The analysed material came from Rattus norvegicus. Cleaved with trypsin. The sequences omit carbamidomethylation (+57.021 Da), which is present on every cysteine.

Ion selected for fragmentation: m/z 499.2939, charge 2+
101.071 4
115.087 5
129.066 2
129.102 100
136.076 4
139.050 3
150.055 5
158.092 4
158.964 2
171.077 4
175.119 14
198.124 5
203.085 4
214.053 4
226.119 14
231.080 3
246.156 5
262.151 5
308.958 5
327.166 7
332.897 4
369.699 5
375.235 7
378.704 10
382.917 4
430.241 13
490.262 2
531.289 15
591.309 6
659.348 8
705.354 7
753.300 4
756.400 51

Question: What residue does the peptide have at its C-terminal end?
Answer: Arginine (R).

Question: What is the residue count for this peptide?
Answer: 9 residues long.

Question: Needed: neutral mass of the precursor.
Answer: The expression (m/z − 1.00728) × 2 evaluates to 996.573 Da.

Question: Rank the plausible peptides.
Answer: IKPQTPASR
Chance of being right: 98%

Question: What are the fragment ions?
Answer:
ion	m/z
Q immonium	101.071
y(1)-NH3	158.092
y(1)	175.119
y(2)	262.151
int PQT	327.166
y(7)-H2O++	369.699
y(7)++	378.704
y(4)	430.241
y(5)	531.289
y(6)	659.348
y(7)	756.400

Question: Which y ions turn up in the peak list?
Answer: y1, y2, y4, y5, y6 and y7.

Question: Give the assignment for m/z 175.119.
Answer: What appears at m/z 175.119 is y(1), namely the last residue (R), charge 1+.